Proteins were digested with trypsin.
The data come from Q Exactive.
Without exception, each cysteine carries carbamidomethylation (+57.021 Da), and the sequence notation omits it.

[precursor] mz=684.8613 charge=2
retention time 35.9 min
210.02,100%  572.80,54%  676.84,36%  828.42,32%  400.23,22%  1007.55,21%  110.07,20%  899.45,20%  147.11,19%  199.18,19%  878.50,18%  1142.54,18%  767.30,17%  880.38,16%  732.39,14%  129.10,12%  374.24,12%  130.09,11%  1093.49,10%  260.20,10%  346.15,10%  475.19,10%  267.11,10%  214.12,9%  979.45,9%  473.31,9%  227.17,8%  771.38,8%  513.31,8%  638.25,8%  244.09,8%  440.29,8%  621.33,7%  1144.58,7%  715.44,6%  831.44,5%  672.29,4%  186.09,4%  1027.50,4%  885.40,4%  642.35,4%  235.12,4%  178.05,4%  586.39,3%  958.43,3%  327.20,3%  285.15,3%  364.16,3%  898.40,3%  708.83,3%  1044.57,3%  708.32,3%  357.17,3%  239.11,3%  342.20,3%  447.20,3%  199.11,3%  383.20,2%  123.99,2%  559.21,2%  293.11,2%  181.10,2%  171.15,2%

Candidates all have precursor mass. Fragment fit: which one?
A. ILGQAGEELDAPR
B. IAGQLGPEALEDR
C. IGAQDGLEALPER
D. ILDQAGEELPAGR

Answer: D
Matched b and y fragment ions: 2 for A, 0 for B, 0 for C and 9 for D.

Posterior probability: 0.99
Interpreted peaks: 828.42 y8 | 400.23 y4 | 899.45 y9 | 199.18 a2 | 1142.54 y11 | 227.17 b2 | 513.31 y5 | 1027.50 y10 | 642.35 y6 | 357.17 internal LDQ | 342.20 b3 | 383.20 y4-NH3
Probable co-eluting peptide: EPHEYEIVNIK, 2+, precursor 685.85. Ions: 147.11 y1 | 260.20 y2 | 364.16 b3 | 374.24 y3 | 473.31 y4 | 586.39 y5 | 715.44 y6 | 878.50 y7